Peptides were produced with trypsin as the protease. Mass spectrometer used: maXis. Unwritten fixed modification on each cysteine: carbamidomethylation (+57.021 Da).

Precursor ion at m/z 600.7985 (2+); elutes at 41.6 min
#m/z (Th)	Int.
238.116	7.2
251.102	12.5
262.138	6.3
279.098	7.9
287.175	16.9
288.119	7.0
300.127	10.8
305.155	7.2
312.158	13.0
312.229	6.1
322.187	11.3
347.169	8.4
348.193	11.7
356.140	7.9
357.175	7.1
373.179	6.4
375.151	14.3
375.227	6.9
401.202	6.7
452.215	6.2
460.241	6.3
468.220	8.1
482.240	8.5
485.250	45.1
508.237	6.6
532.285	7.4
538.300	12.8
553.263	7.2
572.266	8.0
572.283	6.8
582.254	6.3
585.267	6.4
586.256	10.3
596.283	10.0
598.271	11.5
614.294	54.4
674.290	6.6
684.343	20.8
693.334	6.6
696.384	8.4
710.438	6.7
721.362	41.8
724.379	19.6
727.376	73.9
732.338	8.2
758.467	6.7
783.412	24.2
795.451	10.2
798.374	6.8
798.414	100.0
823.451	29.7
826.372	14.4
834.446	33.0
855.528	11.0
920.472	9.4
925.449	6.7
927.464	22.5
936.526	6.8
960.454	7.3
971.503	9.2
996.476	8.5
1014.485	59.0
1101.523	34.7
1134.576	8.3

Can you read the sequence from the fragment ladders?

For precursor m/z 600.7985 and charge 2+: neutral mass 1199.582 Da.

y series (read from the C-terminus; start 19.018, water plus a proton):
y2 322.187: +303.169 = a gap (could be F + R, in either order)
y3 485.250: +163.063 = Y
y4 614.294: +129.044 = E
y5 727.376: +113.082 = L/I
y6 798.414: +71.038 = A
y7 927.464: +129.050 = E
y8 1014.485: +87.021 = S
y9 1101.523: +87.038 = S
From the last y ion up to MH+: 99.07 = V

The steps fix VSSEALEY[gap 303.169], where a mass stands for residues that they leave open. I and L are not distinguished.

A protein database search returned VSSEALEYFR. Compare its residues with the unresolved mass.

303.169 Da is FR, whose residues add up to 303.170.
The peptide's calculated mass is 1199.582 Da.

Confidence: confident
Matched peaks:
| m/z | ion |
|---|---|
| 288.119 | SEA internal |
| 322.187 | y2 |
| 375.151 | SSEA internal |
| 401.202 | SEAL internal |
| 468.220 | y3-NH3 |
| 485.250 | y3 |
| 553.263 | LEYF internal |
| 596.283 | y4-H2O |
| 614.294 | y4 |
| 727.376 | y5 |
| 798.414 | y6 |
| 927.464 | y7 |
| 996.476 | y8-H2O |
| 1014.485 | y8 |
| 1101.523 | y9 |